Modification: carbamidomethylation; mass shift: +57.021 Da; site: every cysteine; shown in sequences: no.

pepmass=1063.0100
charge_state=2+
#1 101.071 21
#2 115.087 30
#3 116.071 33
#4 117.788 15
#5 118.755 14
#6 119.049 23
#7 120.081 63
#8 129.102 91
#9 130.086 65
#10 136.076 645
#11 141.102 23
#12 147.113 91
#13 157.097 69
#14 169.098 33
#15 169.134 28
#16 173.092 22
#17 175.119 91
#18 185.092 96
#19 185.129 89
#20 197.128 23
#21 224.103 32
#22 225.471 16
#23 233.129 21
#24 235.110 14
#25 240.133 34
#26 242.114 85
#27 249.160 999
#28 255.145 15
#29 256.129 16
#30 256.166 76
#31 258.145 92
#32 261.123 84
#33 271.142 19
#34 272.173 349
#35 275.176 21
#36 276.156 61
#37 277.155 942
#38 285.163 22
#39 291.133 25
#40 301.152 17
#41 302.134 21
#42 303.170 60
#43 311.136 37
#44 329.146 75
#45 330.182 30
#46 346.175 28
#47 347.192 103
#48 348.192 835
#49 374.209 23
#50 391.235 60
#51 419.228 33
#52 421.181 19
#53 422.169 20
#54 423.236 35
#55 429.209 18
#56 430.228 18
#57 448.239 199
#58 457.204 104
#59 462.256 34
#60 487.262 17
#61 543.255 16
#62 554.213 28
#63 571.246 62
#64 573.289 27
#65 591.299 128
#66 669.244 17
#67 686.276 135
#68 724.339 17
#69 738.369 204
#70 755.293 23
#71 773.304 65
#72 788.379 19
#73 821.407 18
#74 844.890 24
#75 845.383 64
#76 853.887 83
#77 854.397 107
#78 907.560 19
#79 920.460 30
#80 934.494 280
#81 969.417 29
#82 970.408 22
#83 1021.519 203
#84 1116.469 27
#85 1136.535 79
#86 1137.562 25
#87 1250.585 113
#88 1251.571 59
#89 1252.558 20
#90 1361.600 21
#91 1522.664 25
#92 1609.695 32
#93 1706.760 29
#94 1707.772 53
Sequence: YIAAPSGSQNDSPVFE[+14.0157]TAEK - 0.90
Mods: methylation on E16
Molecular formula: C93H141N23O34
Calculated mass: 2124.0011 Da
Share of listed intensity explained: 79%
Bonds covered: 13 of 19
Source protein: Bifunctional purine biosynthesis protein (ad-5, Q7SDI1)
Species: Neurospora crassa
Interpreted peaks: imm(Q) at 101.071, imm(F) at 120.081, y1-H2O at 129.102, y1-NH3 at 130.086, imm(Y) at 136.076, internal AP-CO at 141.102, y1 at 147.113, internal PS-CO at 157.097, internal AP at 169.098, internal PV-CO at 169.134, internal TA at 173.092, internal PS at 185.092, internal IA at 185.129, internal PV at 197.128, internal PSG-H2O at 224.103, internal AAP at 240.133, internal PSG at 242.114, a2 at 249.160, internal APS at 256.129, internal IAA at 256.166, y2-H2O at 258.145, y2 at 276.156, b2 at 277.155, internal FE[+14.0157] at 291.133, internal TAE at 302.134, internal PSGS at 329.146, b3-H2O at 330.182, y3 at 347.192, b3 at 348.192, a4 at 391.235, b4 at 419.228, y4-H2O at 430.228, y4 at 448.239, internal PSGSQ at 457.204, internal PSGSQN at 571.246, y5-H2O at 573.289, y5 at 591.299, y13-H2O++ at 724.339, y6 at 738.369, y16-H2O++ at 844.890, y16-NH3++ at 845.383, y16++ at 853.887, y8 at 934.494, y9 at 1021.519, y10 at 1136.535, y11 at 1250.585, y12-NH3 at 1361.600, y16 at 1706.760, y16 isotope at 1707.772

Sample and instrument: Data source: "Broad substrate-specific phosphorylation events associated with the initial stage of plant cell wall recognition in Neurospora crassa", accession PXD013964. Sample origin: Neurospora crassa. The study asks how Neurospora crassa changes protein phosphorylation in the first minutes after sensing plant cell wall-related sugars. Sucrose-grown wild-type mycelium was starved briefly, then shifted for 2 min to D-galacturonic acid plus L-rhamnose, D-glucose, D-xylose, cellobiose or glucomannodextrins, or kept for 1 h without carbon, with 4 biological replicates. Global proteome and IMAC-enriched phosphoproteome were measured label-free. Recorded for this sample: strain: FGSC 2489; genotype: wild type; medium: Vogel's salts, pre-grown on 2% sucrose; treatment: D-galacturonic acid + L-rhamnose; dose: 1 mM each; time: 2 minute. enzyme=trypsin. Recorded on Q Exactive.